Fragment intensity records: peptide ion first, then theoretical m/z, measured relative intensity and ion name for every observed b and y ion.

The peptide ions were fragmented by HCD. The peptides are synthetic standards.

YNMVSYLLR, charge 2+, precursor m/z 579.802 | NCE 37
- (175.12, 29) "y1"
- (278.11, 85) "b2"
- (288.20, 8) "y2"
- (401.29, 7) "y3"
- (409.15, 8) "b3"
- (564.35, 15) "y4"
- (651.38, 100) "y5"
- (750.45, 53) "y6"
- (881.49, 51) "y7"
- (995.53, 18) "y8"

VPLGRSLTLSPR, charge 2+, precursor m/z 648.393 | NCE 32
- (175.12, 56) "y1"
- (197.13, 38) "b2"
- (272.17, 30) "y2"
- (310.21, 6) "b3"
- (359.20, 20) "y3"
- (472.29, 8) "y4"
- (493.79, 12) "y9²⁺"
- (512.81, 22) "b10²⁺"
- (523.34, 23) "b5"
- (573.34, 22) "y5"
- (598.86, 62) "y11²⁺"
- (610.37, 8) "b6"
- (686.42, 12) "y6"
- (773.45, 78) "y7"
- (937.58, 30) "b9"
- (1024.61, 100) "b10"
- (1121.67, 8) "b11"

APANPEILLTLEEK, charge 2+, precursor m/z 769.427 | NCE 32
- (147.11, 7) "y1"
- (169.10, 42) "b2"
- (240.13, 22) "b3"
- (276.16, 13) "y2"
- (354.18, 43) "b4"
- (405.20, 6) "y3"
- (451.23, 1) "b5"
- (518.28, 12) "y4"
- (580.27, 3) "b6"
- (592.84, 15) "y10²⁺"
- (619.33, 25) "y5"
- (649.86, 3) "y11²⁺"
- (693.36, 5) "b7"
- (732.41, 21) "y6"
- (733.91, 14) "y13²⁺"
- (806.44, 5) "b8"
- (845.50, 31) "y7"
- (919.52, 3) "b9"
- (958.58, 21) "y8"
- (1020.57, 2) "b10"
- (1087.62, 12) "y9"
- (1184.68, 100) "y10"
- (1298.72, 16) "y11"
- (1369.76, 17) "y12"

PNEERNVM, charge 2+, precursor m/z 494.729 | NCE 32
- (150.06, 12) "y1"
- (212.10, 21) "b2"
- (249.13, 2) "y2"
- (313.65, 1) "b5²⁺"
- (341.15, 3) "b3"
- (370.67, 20) "b6²⁺"
- (389.18, 4) "y6²⁺"
- (420.20, 7) "b7²⁺"
- (519.27, 8) "y4"
- (648.31, 21) "y5"
- (740.33, 16) "b6"
- (777.36, 41) "y6"
- (839.40, 5) "b7"
- (891.40, 100) "y7"

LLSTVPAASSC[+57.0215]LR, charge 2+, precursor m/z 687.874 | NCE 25
- (227.18, 7) "b2"
- (314.21, 3) "b3"
- (415.26, 3) "b4"
- (431.22, 11) "y8²⁺"
- (480.75, 2) "y9²⁺"
- (514.32, 11) "b5"
- (622.30, 2) "y5"
- (693.33, 2) "y6"
- (764.37, 2) "y7"
- (861.42, 100) "y8"
- (960.49, 3) "y9"
- (1061.54, 2) "y10"
- (1148.57, 7) "y11"

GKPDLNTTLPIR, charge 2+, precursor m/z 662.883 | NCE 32
- (175.12, 21) "y1"
- (186.12, 39) "b2"
- (283.18, 2) "b3"
- (288.20, 2) "y2"
- (385.26, 41) "y3"
- (398.20, 4) "b4"
- (498.34, 16) "y4"
- (511.29, 4) "b5"
- (570.32, 100) "y10²⁺"
- (599.39, 28) "y5"
- (634.37, 4) "y11²⁺"
- (700.44, 35) "y6"
- (814.48, 51) "y7"
- (927.56, 36) "y8"
- (1042.59, 24) "y9"
- (1139.64, 83) "y10"

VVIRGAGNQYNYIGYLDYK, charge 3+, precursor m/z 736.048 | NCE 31
- (147.11, 12) "y1"
- (199.14, 24) "b2"
- (310.18, 49) "y2"
- (384.23, 8) "b8²⁺"
- (425.20, 24) "y3"
- (448.26, 26) "b9²⁺"
- (468.33, 5) "b4"
- (529.79, 7) "b10²⁺"
- (538.29, 20) "y4"
- (586.81, 4) "b11²⁺"
- (596.39, 14) "b6"
- (653.41, 11) "b7"
- (668.34, 26) "b12²⁺"
- (701.35, 11) "y5"
- (758.37, 100) "y6"
- (767.45, 34) "b8"
- (871.46, 53) "y7"
- (895.51, 76) "b9"
- (1004.50, 4) "y17²⁺"
- (1034.52, 31) "y8"
- (1058.57, 17) "b10"
- (1148.56, 28) "y9"
- (1172.62, 23) "b11"
- (1311.63, 5) "y10"
- (1335.68, 10) "b12"

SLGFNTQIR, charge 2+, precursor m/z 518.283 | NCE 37
- (175.12, 13) "y1"
- (201.12, 23) "b2"
- (258.14, 11) "b3"
- (288.20, 5) "y2"
- (416.26, 6) "y3"
- (517.31, 13) "y4"
- (631.35, 32) "y5"
- (778.42, 13) "y6"
- (835.44, 100) "y7"

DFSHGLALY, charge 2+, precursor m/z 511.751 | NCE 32
- (182.08, 79) "y1"
- (295.17, 13) "y2"
- (364.67, 2) "b7²⁺"
- (487.19, 9) "b4"
- (544.22, 25) "b5"
- (657.30, 44) "b6"
- (728.34, 100) "b7"
- (841.42, 18) "b8"

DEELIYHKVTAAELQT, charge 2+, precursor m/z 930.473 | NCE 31
- (120.07, 3) "y1"
- (245.08, 48) "b2"
- (248.12, 32) "y2"
- (361.21, 9) "y3"
- (374.12, 100) "b3"
- (487.20, 80) "b4"
- (600.29, 21) "b5"
- (614.81, 4) "b10²⁺"
- (685.85, 4) "b12²⁺"
- (733.37, 3) "y7"
- (750.37, 29) "b13²⁺"
- (763.35, 7) "b6"
- (806.91, 18) "b14²⁺"
- (870.94, 13) "b15²⁺"
- (960.54, 7) "y9"
- (1028.50, 14) "b8"
- (1097.59, 11) "y10"
- (1127.57, 20) "b9"
- (1228.62, 9) "b10"
- (1260.66, 10) "y11"
- (1299.66, 8) "b11"
- (1370.70, 14) "b12"
- (1499.74, 17) "b13"
- (1612.82, 9) "b14"

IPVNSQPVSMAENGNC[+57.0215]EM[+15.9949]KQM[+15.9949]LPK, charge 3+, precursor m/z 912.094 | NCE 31
- (147.11, 11) "y1"
- (211.14, 48) "b2"
- (244.17, 100) "y2"
- (310.21, 12) "b3"
- (357.25, 15) "y3"
- (424.26, 14) "b4"
- (504.29, 8) "y4"
- (511.29, 9) "b5"
- (632.34, 10) "y5"
- (639.35, 29) "b6"
- (684.31, 5) "y11²⁺"
- (741.33, 5) "y12²⁺"
- (760.44, 7) "y6"
- (835.47, 9) "b8"
- (841.37, 8) "y14²⁺"
- (922.50, 4) "b9"
- (950.41, 11) "y16²⁺"
- (1036.52, 7) "y8"
- (1048.47, 38) "y18²⁺"
- (1112.50, 4) "y19²⁺"
- (1196.55, 4) "y9"
- (1213.03, 8) "y21²⁺"
- (1262.57, 6) "y22²⁺"
- (1310.59, 4) "y10"
- (1367.61, 6) "y11"
- (1481.65, 4) "y12"